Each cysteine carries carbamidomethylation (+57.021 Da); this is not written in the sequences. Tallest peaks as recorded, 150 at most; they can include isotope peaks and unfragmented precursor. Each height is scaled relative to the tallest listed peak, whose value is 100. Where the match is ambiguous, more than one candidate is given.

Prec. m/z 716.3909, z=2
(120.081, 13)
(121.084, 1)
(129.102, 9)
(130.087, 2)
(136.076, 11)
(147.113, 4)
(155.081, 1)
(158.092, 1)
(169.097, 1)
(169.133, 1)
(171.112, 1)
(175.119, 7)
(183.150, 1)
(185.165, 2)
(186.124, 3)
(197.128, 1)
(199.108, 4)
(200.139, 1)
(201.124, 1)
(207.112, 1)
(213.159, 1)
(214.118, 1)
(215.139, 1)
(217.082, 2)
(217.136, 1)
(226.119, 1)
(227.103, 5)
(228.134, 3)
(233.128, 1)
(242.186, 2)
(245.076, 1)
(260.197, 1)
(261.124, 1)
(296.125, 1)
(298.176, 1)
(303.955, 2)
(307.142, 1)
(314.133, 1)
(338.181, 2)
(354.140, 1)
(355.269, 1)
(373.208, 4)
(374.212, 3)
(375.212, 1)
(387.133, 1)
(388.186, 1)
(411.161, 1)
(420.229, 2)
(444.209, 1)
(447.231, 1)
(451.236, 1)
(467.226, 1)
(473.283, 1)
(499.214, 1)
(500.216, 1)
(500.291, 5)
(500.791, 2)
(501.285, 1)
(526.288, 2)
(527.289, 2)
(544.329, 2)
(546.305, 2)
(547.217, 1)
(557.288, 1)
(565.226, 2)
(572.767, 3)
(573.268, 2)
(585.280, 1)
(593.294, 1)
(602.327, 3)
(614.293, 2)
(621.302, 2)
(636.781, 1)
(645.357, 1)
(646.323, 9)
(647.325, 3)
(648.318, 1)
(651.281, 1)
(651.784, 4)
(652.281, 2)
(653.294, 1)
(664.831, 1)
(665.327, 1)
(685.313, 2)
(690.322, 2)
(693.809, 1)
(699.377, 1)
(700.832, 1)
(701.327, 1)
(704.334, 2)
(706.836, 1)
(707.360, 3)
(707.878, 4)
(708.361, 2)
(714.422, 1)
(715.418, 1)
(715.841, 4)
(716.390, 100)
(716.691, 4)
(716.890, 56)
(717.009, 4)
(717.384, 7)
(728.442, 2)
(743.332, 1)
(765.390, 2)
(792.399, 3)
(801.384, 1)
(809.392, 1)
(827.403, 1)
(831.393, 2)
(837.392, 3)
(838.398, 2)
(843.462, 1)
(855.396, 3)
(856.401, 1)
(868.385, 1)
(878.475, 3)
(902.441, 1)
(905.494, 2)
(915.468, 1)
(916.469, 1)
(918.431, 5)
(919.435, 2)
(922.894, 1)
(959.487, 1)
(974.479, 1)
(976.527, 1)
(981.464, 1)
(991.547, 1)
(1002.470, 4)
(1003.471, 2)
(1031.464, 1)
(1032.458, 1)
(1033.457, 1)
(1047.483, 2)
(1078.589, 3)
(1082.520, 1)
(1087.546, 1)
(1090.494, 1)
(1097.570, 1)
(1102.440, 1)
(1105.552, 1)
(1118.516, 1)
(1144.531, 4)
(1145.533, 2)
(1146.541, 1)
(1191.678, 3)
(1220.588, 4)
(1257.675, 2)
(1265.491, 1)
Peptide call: FGIDRDAIAQAVR
Confidence: 99%
Modified residues: none
Molecular formula: C62H102N20O19
Monoisotopic mass: 1430.7630 Da
Error: +3.0 ppm
Intensity explained: 45%
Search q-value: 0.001
Protein match: Transketolase (TKT, P29401)
Residues: 605-617
Precursor neutral mass: 1430.767 Da
Cleavage: one end was not made by the enzyme
Residues the ladder does not order: F1-D4, A11-V12
Peak labels: immonium F (120.081); immonium F iso1 (121.084); y1-NH3 (158.092); y1 (175.119); b7^2 (388.186); y4 (473.283); y9^2 (500.291); y9^2 iso1 (500.791); y5-NH3 (527.289); y5 (544.329); b6 (704.334); prec-NH3^2 (707.878); prec^2 (716.390); prec^2 iso1 (716.890); y7 (728.442); y8 (843.462); b9 (959.487); b10 (1087.546); y10-NH3 (1097.570); b12 (1257.675)

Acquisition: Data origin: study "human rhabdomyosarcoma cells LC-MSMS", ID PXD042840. organism=Homo sapiens. Recorded for this sample: strain: RD cell line; EV-A71 strain H; material: cells; medium: DMEM with 2% FBS; treatment: EV-A71 infection + vehicle (PBS); dose: MOI 0.01; time: 24 h. Proteolysis was carried out with trypsin. Spectra were recorded on Q Exactive HF using HCD fragmentation.